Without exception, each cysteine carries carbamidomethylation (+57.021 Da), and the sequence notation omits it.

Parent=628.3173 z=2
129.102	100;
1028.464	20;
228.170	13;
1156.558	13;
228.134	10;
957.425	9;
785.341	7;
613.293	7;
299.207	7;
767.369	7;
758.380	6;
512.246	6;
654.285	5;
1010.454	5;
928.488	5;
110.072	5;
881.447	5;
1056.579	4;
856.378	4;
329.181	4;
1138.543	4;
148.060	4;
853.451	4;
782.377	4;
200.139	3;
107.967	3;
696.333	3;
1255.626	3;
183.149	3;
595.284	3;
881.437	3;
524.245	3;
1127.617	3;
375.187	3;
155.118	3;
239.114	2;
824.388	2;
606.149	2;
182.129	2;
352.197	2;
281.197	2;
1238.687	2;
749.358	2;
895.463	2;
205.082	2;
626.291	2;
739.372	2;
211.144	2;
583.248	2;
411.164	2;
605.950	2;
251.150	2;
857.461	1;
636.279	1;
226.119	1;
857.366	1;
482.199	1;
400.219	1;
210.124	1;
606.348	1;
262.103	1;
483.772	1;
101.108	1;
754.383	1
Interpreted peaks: y1 at 148.060; y2 at 205.082; y3 at 262.103; y4 at 375.187; y5 at 512.246; y6 at 613.293; y8 at 785.341; y9 at 856.378; y10 at 957.425; y11 at 1028.464; y12 at 1156.558; b2 at 228.170; b3 at 299.207; b9 at 881.447; y6-H2O at 595.284; y11-H2O at 1010.454; y12-H2O at 1138.543; b2-NH3 at 211.144; b3-H2O at 281.197; a9 at 853.451; parent at 1255.626; internal-LGG at 228.134; internal-THL at 352.197; internal-GDTH at 411.164; K immonium at 101.108; H immonium at 110.072
Assignment: VKATAGDTHLGGE, probability 0.99
Elemental formula: C52H86N16O20
Theoretical neutral mass: 1254.6204 Da
Bond coverage: 11 of 12
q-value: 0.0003
Observed mass: 1254.620 Da

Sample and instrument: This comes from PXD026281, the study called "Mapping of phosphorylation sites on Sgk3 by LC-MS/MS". This sample is of Homo sapiens origin. Experimental condition: strain: HEK 293T cells (expression host); material: purified recombinant Sgk3 protein; extract: GluC digest. Proteolysis: Glu-C. Acquisition was done on Q Exactive. The software merged each recognised isotope cluster into one peak at charge 1.